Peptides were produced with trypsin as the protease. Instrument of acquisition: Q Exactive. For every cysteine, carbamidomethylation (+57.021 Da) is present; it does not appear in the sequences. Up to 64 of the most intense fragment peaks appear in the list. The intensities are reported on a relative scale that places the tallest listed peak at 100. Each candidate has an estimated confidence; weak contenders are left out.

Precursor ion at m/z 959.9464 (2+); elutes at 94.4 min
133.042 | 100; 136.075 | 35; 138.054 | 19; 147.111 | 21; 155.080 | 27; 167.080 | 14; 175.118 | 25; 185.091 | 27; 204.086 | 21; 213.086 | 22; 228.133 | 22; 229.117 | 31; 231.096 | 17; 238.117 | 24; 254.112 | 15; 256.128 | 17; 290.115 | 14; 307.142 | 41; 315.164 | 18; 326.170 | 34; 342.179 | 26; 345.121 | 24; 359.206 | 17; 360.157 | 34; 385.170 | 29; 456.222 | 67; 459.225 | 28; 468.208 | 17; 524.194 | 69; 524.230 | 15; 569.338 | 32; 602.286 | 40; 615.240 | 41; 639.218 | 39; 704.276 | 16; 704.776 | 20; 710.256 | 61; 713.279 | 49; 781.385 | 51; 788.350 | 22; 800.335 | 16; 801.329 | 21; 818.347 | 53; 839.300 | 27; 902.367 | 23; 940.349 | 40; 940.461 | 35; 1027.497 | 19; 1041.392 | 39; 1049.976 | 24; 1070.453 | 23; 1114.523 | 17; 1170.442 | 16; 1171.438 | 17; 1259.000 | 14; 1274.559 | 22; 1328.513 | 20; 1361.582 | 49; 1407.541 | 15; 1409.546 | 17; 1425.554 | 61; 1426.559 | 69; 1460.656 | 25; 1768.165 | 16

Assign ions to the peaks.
{"175.118": "y1+ +R", "569.338": "y5+", "940.461": "y8+ +PNC", "1027.497": "y9+ +S", "1114.523": "y10+ +S", "1274.559": "y11+ +C", "1361.582": "y12+ +S", "1460.656": "y13+ +V", "229.117": "b2+ +DL", "360.157": "b3+ +M", "459.225": "b4+ +V", "133.042": "imm. C(cam)"}

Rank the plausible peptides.
DLMVVSCSSPNCPPSLR 99%